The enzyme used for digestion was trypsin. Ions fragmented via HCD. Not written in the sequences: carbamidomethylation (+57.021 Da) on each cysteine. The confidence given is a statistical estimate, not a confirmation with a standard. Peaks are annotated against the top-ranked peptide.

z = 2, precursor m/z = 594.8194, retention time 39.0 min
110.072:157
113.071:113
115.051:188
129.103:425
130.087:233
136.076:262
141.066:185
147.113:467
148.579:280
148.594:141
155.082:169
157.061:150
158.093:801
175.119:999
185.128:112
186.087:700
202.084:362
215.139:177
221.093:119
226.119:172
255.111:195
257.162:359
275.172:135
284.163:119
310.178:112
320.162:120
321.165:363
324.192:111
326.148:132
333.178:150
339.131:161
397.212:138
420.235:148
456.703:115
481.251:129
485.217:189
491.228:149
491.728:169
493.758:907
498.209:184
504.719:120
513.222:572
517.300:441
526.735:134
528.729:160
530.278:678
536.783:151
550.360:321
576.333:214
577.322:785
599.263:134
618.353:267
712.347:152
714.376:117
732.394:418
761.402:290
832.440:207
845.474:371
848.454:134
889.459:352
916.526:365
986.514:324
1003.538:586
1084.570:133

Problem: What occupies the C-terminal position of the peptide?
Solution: Lysine, written K.

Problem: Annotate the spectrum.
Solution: 147.113 [y1 +K] | 517.300 [y5] | 618.353 [y6 +T] | 732.394 [y7 +N] | 845.474 [y8 +L] | 916.526 [y9 +A] | 1003.538 [y10 +S] | 186.087 [b2 +NA] | 129.103 [y1-18] | 130.087 [y1-17] | 714.376 [y7-18] | 986.514 [y10-17] | 493.758 [y10-17^2] | 255.111 [b3-18] | 326.148 [b4-18] | 158.093 [a2]

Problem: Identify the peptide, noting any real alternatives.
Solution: NASALNTPATTK [highly likely, 90%]